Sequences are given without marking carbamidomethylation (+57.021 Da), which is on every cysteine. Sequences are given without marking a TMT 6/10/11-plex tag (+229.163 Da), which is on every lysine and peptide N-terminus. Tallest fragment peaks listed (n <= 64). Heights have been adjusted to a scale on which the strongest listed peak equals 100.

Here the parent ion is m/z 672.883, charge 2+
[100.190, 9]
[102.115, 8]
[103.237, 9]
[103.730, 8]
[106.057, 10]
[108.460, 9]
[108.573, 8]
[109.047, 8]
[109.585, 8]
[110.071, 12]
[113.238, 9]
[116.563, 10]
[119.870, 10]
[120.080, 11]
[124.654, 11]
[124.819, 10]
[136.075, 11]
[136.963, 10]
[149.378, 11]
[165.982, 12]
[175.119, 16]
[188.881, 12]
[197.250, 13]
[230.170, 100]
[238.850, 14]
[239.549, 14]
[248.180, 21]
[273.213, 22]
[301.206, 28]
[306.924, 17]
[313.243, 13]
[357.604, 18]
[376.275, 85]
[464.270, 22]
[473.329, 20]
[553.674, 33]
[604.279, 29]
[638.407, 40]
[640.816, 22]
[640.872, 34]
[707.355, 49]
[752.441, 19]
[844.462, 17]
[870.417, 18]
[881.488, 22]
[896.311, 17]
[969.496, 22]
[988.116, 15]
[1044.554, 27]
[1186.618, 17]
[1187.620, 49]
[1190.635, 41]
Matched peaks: 376.275 = y1 +K; 638.407 = y3 +YV; 881.488 = y5 +QN[Deamidated]; 1044.554 = y6 +Y; 301.206 = b1 +A; 464.270 = b2 +Y; 707.355 = b4 +QN[Deamidated]; 870.417 = b5 +Y; 273.213 = a1; 136.075 = immonium Y; 230.170 = whole tag
Proposed sequence: AYQN[Deamidated]YVK (prob. 0.70); alternatively AYQ[Deamidated]NYVK (prob. 0.25)
Same sequence; the site is what is uncertain.
Protein: Neprilysin (MME, A0ABI7WS94)
Position in protein: 660-666

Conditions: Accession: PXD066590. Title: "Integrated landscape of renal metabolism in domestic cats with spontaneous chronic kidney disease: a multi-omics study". Species sampled: Felis catus. Experimental condition: material: kidney cortex. Proteolysis was carried out with trypsin. Which instrument? Orbitrap Fusion Lumos.